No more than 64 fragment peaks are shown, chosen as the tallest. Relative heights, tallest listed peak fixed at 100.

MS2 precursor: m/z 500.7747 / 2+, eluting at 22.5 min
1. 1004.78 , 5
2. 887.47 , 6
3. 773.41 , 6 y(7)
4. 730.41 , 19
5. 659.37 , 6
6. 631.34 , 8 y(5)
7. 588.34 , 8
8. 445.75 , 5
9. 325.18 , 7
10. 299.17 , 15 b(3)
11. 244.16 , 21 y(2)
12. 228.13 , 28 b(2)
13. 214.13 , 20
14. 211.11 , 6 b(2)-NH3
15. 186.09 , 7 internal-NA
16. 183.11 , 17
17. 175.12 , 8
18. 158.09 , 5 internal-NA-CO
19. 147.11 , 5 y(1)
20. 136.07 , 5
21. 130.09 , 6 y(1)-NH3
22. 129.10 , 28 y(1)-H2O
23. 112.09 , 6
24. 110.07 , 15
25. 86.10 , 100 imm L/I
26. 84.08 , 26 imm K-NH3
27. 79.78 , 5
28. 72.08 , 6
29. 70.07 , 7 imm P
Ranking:
1. INAASEK[Carbamyl]PK (prob. 0.85)
PTMs: carbamylation on K7
Molecular formula: C42H73N13O15
Explained intensity: 66%
Cleavages seen: 5 of 8
From protein: Uncharacterized protein (DPMN_117771, A0A9D4JPL9)
Precursor neutral mass: 999.535 Da
Order not fixed by the main ion series: I1-N2, S5-K7

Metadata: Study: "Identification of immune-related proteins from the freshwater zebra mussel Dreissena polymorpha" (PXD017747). Sample organism: Dreissena polymorpha. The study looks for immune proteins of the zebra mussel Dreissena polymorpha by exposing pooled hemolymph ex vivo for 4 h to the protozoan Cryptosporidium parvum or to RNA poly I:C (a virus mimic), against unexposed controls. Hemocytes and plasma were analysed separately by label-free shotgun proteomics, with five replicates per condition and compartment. Digestion protease: trypsin. Data acquired on Q Exactive HF.